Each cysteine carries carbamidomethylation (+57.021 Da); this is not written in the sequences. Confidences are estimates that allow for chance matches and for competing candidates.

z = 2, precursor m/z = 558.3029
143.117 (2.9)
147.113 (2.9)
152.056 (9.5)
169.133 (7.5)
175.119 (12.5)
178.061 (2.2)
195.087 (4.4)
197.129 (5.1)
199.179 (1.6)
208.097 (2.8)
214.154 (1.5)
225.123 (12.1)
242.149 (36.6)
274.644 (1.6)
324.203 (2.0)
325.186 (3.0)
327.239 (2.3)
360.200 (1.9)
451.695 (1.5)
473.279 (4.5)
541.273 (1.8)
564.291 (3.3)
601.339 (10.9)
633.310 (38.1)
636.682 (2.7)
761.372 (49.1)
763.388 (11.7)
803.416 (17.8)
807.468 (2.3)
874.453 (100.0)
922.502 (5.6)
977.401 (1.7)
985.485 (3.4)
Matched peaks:
y(1)	175.119
y(3)	360.200
y(4)	473.279
y(5)	601.339
y(6)	761.372
y(7)	874.453
b(3)	242.149
a(3)	214.154
Candidate peptides:
- AGIICQLNAR - 99%
Chemical formula: C46H82N16O14S | Calculated monoisotopic mass: 1114.5917 Da | Precursor error: -0.4 ppm | Matched intensity: 59% | Cleavages seen: 6 of 9 | Source protein: DNA replication licensing factor mcm-4 (mcm-4, Q95XQ8) | Organism: Caenorhabditis elegans

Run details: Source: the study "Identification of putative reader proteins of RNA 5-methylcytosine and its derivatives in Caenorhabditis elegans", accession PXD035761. Sample origin: Caenorhabditis elegans. Sample details: material: whole worm lysate, RNA bait pulldown; time: gravid adult; medium: NGM plates with E. coli HB101. The digest was prepared with trypsin. Spectra from Q Exactive. Peaks come from MaxQuant's processed lists, in which most multiply charged fragments are given as 1+.